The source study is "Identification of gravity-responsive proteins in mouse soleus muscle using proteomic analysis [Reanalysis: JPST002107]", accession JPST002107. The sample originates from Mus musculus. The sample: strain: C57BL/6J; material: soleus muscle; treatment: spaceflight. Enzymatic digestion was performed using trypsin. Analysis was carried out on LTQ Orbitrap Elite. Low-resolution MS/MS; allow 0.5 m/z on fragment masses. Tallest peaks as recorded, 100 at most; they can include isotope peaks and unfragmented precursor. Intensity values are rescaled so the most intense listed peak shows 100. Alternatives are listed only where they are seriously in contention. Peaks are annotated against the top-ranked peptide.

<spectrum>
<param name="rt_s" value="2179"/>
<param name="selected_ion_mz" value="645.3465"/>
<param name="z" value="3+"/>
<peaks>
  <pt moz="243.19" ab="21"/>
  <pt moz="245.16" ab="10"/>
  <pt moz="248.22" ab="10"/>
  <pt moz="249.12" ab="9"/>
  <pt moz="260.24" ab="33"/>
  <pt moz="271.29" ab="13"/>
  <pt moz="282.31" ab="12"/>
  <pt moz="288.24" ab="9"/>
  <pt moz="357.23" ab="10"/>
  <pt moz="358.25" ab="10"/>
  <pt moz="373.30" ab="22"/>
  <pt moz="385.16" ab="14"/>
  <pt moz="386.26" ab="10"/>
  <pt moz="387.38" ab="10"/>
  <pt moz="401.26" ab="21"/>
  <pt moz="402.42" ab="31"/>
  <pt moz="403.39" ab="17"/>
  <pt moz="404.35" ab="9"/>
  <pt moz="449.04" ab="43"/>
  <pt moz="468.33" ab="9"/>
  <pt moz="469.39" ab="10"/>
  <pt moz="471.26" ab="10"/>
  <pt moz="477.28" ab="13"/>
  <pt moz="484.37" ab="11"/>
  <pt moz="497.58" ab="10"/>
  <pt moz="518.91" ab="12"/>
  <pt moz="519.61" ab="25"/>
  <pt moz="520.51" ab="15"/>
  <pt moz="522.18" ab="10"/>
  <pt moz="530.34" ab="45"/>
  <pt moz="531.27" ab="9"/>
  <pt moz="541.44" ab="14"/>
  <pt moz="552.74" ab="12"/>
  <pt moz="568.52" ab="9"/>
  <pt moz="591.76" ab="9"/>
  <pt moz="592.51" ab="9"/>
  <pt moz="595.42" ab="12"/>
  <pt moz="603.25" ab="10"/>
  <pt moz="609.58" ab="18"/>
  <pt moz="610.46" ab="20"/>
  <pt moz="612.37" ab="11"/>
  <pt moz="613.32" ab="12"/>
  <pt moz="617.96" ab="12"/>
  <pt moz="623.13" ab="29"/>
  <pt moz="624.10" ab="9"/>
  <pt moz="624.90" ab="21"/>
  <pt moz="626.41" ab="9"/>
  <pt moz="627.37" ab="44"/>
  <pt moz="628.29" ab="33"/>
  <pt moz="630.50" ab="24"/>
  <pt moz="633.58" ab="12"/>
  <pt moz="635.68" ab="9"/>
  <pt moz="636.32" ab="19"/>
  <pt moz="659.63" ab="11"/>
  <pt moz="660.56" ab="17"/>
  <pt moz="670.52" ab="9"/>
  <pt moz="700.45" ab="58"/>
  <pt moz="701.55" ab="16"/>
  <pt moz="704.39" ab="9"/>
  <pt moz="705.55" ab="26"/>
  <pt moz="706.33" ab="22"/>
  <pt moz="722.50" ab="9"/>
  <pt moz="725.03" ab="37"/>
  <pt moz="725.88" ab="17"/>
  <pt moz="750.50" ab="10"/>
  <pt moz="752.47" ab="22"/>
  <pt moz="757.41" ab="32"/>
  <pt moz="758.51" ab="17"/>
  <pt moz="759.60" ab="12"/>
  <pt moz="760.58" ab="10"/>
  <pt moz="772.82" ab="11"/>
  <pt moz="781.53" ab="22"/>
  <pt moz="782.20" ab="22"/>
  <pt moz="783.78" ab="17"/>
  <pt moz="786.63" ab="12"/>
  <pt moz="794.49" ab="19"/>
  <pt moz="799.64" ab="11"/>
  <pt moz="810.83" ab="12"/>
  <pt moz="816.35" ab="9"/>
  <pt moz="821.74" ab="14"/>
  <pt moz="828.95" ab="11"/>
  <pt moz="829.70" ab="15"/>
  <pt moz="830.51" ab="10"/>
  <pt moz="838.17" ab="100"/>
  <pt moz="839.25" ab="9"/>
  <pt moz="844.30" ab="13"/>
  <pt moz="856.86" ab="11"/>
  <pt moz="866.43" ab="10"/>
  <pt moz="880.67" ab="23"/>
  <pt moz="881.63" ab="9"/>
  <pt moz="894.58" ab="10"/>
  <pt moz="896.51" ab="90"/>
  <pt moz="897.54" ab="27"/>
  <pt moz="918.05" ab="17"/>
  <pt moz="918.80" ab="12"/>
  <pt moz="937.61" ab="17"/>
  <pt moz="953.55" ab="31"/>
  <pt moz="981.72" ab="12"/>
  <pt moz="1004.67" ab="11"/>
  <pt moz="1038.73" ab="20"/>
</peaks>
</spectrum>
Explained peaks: no assignments
ID: not identified
Precursor neutral mass: 1933.018 Da